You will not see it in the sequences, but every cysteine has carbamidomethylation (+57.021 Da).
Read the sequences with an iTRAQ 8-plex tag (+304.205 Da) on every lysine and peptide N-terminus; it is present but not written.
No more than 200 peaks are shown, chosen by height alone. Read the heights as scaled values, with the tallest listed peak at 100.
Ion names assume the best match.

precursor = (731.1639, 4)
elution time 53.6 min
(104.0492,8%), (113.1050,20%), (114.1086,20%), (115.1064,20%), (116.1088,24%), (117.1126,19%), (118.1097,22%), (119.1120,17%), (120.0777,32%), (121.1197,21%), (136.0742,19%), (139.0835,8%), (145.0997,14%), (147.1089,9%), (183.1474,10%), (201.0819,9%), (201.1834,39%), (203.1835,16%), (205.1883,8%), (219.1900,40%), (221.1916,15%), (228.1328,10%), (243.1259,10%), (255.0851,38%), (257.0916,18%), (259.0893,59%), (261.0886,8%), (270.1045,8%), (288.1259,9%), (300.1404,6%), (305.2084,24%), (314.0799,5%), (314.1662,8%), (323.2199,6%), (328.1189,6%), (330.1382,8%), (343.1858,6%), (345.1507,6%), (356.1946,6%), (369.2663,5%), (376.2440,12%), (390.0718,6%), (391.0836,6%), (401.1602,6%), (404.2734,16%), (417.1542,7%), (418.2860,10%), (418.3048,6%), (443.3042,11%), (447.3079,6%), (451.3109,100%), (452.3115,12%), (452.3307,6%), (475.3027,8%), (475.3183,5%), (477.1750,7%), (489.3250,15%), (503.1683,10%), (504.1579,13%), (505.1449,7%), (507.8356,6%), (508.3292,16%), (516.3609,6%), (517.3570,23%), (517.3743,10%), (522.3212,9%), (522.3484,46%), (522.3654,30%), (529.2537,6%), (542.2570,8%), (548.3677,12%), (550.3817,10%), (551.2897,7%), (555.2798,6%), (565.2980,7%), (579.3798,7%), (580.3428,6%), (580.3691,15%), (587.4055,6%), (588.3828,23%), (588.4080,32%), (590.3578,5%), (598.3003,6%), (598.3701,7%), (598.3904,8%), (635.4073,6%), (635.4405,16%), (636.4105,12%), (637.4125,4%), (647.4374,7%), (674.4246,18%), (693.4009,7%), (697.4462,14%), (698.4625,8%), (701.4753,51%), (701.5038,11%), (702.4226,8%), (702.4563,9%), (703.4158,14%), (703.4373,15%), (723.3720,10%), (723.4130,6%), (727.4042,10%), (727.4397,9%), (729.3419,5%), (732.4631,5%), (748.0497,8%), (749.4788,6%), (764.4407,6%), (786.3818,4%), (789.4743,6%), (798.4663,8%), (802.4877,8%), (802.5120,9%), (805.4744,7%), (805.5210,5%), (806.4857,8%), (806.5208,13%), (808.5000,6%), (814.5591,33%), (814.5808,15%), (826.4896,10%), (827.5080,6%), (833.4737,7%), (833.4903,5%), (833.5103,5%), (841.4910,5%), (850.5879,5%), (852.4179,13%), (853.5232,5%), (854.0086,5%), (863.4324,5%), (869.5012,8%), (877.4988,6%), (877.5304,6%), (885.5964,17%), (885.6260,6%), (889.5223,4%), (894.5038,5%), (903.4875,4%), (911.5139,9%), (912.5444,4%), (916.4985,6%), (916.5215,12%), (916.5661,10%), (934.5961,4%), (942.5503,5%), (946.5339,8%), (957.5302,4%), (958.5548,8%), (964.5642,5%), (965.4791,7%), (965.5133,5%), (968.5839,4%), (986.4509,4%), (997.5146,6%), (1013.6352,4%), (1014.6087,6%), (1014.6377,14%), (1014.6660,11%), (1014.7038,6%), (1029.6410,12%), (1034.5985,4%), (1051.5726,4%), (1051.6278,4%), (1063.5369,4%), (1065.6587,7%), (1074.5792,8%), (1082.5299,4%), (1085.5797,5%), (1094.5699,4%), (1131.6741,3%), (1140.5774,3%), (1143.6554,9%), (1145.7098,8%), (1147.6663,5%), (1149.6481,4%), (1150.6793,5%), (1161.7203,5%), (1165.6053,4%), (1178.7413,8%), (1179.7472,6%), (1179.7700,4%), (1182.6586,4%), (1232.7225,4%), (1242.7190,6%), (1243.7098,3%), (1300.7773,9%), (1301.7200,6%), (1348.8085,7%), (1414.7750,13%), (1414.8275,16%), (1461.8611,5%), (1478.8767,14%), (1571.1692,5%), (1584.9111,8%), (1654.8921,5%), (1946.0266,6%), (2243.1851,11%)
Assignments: 451.3109 y1; 522.3484 y2; 635.4405 y3; 805.5210 y5; 404.2734 b1; 517.3570 b2; 588.4080 b3; 703.4373 b4; 802.4877 b5; 916.5215 b6; 1029.6410 b7; 1143.6554 b8; 1242.7190 b9; 916.5661 y6-H2O; 723.4130 y11-H2O(2+); 1051.5726 y17-H2O(2+); 305.2084 tag ion; 113.1050 reporter ion; 114.1086 reporter ion; 115.1064 reporter ion; 116.1088 reporter ion; 117.1126 reporter ion; 118.1097 reporter ion; 119.1120 reporter ion; 121.1197 reporter ion; 452.3115 y1 13C
Ranked matches:
* VIADVNINVESAEIDTEGLIAK (prob. 90%)
Formula: C114[13C]14H217N31[15N]2O43
Calculated mass: 2920.6218 Da
Mass error: +1.6 ppm
Explained intensity: 25%
Bond coverage: 13 of 21
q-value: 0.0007
Protein's organism: Arachis hypogaea
Stretches of unproven order: E10-E17, G18-L19

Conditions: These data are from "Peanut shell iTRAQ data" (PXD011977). This sample is of Arachis hypogaea origin. Recorded for this sample: run type: fraction series; material: shell; extract: high-pH reversed-phase peptide fraction; itraq channels: mixed treatment conditions. Peptides were generated by digestion with trypsin. Mass spectrometer: TripleTOF 5600.